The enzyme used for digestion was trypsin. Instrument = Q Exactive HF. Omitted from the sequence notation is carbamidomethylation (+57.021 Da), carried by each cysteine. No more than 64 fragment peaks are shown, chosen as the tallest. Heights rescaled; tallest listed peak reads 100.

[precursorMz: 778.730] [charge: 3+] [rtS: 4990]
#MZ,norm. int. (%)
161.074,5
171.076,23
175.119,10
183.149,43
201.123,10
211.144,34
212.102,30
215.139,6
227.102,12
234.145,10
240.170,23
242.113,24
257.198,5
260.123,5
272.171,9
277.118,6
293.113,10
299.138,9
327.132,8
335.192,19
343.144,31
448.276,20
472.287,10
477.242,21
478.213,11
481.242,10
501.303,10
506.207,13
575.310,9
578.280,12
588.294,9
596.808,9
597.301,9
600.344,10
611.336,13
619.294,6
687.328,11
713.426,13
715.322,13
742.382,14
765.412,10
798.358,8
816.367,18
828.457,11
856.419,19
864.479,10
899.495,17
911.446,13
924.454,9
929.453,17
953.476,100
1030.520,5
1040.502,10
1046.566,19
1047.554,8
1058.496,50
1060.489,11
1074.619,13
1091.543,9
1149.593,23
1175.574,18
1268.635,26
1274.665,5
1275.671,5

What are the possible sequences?
GMEFLHTLEPLIPNMYLTSK, 90%

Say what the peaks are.
161.074: a2; 234.145: y2; 335.192: y3; 343.144: internal-PNM; 448.276: y4; 477.242: y8++; 481.242: internal-HTLE; 506.207: internal-PNMY; 578.280: b10++; 611.336: y5; 619.294: internal-PNMYL; 687.328: a6; 715.322: b6; 742.382: y6; 798.358: b7-H2O; 816.367: b7; 856.419: y7; 911.446: b8-H2O; 929.453: b8; 953.476: y8; 1058.496: b9; 1268.635: b11

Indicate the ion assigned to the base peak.
The peak at m/z 953.476 is y8: the last 8 residues (PNMYLTSK), charge 1+.

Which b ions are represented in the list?
b6, b7, b8, b9, b10 and b11.

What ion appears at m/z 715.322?
The annotation at m/z 715.322 is b6, which stands for the first 6 residues (GMEFLH), charge 1+.